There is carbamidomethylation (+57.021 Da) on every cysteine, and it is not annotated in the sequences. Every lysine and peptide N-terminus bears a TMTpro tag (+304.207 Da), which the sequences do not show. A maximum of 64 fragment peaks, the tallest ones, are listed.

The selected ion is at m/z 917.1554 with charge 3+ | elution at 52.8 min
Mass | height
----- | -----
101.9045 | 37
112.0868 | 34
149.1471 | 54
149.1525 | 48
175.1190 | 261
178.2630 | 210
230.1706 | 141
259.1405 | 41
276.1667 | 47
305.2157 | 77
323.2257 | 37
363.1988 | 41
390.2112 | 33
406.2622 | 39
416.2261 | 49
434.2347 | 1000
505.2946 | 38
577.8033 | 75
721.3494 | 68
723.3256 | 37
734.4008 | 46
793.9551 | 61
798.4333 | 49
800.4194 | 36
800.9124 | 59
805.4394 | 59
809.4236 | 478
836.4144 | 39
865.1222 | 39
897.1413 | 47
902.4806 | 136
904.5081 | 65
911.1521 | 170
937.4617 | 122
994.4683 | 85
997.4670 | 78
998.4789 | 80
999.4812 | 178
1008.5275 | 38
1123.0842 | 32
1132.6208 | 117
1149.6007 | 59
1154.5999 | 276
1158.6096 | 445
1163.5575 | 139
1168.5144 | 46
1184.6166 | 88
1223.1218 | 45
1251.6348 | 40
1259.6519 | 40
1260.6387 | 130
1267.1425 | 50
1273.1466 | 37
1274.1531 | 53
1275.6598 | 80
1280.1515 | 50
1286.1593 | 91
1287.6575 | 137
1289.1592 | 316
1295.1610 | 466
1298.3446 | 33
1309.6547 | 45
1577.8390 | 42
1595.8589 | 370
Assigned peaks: 175.1190 -> y1 +R, 276.1667 -> y2 +T, 363.1988 -> y3 +S, 434.2347 -> y4 +A, 723.3256 -> y7 +SSD, 836.4144 -> y8 +L, 937.4617 -> y9 +T, 1163.5575 -> y11 +PE, 1595.8589 -> y12 +K, 798.4333 -> y12++, 1008.5275 -> y16++, 1123.0842 -> y18++ +TQ, 505.2946 -> b2 +EA, 734.4008 -> b4 +TQ, 805.4394 -> b5 +A, 904.5081 -> b6 +V, 1154.5999 -> b8 +LD[+21.9819], 793.9551 -> b9++ +K, 1158.6096 -> b16++, 259.1405 -> y2-NH3, 416.2261 -> y4-H2O, 1577.8390 -> y12-H2O, 1149.6007 -> b16-H2O++, 406.2622 -> a1, 911.1521 -> p-H2O+++, 112.0868 -> imm R-NH3, 305.2157 -> tag ion
Best match: EATQAVLDKPETLSSDASTR + a sodium ion in place of a proton (+21.982 Da) (site open) [90%]
Protein match: Very long-chain specific acyl-CoA dehydrogenase, mitochondrial (Acadvl, P50544)
Precursor neutral mass: 2748.444 Da

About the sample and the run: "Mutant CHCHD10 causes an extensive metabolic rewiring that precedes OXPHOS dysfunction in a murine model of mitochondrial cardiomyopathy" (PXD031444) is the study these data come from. This sample is of Mus musculus origin. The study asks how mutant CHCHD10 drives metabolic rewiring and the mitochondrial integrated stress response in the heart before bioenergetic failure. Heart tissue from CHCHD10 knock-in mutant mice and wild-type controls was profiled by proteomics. Enzyme used for proteolysis: trypsin. These are HCD spectra acquired on Orbitrap Fusion Lumos.